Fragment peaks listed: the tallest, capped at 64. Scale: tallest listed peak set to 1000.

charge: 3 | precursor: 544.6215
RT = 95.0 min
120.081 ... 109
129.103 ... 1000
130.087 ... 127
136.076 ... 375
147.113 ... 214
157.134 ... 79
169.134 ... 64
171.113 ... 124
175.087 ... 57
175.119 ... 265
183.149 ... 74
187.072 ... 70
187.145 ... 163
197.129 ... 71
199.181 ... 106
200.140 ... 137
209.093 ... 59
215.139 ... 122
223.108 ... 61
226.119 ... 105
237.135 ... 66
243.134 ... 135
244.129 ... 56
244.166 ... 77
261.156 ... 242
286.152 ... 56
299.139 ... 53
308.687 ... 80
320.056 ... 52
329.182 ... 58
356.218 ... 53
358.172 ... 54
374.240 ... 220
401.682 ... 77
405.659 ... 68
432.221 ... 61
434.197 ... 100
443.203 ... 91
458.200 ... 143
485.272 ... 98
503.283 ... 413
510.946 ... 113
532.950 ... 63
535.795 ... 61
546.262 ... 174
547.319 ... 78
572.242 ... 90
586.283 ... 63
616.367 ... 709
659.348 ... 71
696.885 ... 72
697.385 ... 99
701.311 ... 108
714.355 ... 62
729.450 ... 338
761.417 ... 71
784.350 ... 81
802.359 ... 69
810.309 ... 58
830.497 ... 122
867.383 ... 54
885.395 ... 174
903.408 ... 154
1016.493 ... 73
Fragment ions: 147.113 y1; 261.156 y2; 374.240 y3; 503.283 y4; 616.367 y5; 308.687 y5 2+; 729.450 y6; 830.497 y7; 200.140 b2; 329.182 b3; 586.283 b6; 701.311 b7; 802.359 b8; 401.682 b8 2+; 903.408 b9; 1016.493 b10; 129.103 y1-H2O; 130.087 y1-NH3; 244.129 y2-NH3; 485.272 y4-H2O; 784.350 b8-H2O; 885.395 b9-H2O; 443.203 b9-H2O 2+; 187.072 internal GE; 187.145 internal TL-CO; 197.129 internal TL-H2O; 215.139 internal TL; 243.134 internal IE; 356.218 internal LIE
Proposed peptide: AKEAGEDTTLIELNK
Assignment confidence: confident
Calculated monoisotopic mass: 1630.8414 Da | Precursor mass error: +0.8 ppm | Explained intensity: 62% | Cleavages seen: 11 of 14 | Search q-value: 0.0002 | From protein: Endoplasmic reticulum transmembrane protein (Dmel\CG13887, Q9W0M4) | Residues: 157-171 | Residues whose order the peaks leave open: A1-K2, A4-E6

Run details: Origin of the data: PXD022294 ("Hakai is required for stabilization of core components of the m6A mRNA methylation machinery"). The biological source of the sample is Drosophila melanogaster. Recorded for this sample: strain: S2R+; material: cells; genotype: control knockdown (lacZ dsRNA). The proteins underwent trypsin digestion. These are HCD spectra acquired on Q Exactive Plus.